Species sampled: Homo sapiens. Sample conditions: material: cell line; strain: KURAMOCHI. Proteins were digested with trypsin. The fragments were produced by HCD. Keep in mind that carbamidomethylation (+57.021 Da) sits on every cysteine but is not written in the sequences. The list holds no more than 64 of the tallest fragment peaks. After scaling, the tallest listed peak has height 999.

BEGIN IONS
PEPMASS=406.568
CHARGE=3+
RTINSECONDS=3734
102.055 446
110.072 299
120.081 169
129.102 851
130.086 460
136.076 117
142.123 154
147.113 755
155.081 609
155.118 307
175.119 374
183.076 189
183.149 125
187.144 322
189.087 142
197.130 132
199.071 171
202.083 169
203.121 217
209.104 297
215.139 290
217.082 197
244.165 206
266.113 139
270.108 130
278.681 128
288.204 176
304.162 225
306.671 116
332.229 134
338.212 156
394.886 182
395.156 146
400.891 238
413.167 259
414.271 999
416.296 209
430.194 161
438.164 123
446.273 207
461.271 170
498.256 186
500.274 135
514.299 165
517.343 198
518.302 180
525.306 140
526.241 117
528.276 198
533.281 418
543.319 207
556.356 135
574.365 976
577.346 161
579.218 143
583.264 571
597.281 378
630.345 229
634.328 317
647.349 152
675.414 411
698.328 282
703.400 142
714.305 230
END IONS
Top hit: [Carbamyl]-KEEITGTLRK (prob. 0.99)
Chemical formula: C51H92N16O18; Matched intensity: 32%; Bond coverage: 6 of 9; Protein: Talin-1 (TLN1, Q9Y490); Protein positions: 138-147; Taxon: Homo sapiens; Precursor neutral mass: 1216.682 Da; Order not fixed by the main ion series: K1-E3, L8-R9
Assignments: 574.365: y5+, 129.102: y1-H2O+, 147.113: y1+, 130.086: y1-NH3+, 102.055: imm. E, 675.414: y6+, 413.167: b3-NH3+, 400.891: p-NH3+++, 416.296: y3+, 517.343: y4+, 430.194: b3+, 338.212: y6++, 556.356: y5-H2O+, 278.681: y5-H2O++